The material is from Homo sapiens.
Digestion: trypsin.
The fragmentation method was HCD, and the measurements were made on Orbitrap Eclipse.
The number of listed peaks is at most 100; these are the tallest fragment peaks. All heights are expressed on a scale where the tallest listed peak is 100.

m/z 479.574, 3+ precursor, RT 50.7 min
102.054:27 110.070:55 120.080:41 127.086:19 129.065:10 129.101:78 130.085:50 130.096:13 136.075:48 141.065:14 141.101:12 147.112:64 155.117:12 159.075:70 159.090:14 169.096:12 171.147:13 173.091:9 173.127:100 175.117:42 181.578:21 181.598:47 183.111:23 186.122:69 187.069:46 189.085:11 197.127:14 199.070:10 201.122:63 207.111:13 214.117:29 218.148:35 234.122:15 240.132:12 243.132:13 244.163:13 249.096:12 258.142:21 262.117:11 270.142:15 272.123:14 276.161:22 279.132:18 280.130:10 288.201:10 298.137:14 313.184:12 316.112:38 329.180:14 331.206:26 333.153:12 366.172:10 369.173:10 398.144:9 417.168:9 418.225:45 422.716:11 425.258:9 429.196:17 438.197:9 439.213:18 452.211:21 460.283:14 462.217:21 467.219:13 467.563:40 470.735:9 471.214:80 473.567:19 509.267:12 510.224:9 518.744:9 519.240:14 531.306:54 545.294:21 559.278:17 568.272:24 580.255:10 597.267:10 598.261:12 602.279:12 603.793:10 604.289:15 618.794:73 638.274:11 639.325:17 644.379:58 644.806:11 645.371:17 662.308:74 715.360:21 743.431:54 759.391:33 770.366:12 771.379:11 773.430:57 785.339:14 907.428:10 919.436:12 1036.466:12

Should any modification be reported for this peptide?
Negative.

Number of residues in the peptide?
Peptide length = 12 residues.

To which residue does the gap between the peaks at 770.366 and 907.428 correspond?
The interval measures 137.062 and matches histidine (H), residue mass 137.059.

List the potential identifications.
LSTVEHMTVYEK
Certainty: secure, 99%

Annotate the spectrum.
ion	m/z
immonium E	102.05
immonium H	110.07
y1-H2O	129.10
y1-NH3	130.09
immonium Y	136.08
y1	147.11
a2	173.13
b2-H2O	183.11
b2	201.12
y2-H2O	258.14
internal-VEH	366.17
internal-EHM	398.14
y3	439.21
internal-TVEH	467.22
precursor-H2O+++	473.57
y8-NH3++	510.22
y8++	518.74
y9++	568.27
y10++	618.79
y5	639.33
y11++	662.31
y6	770.37
y7	907.43
y8	1036.47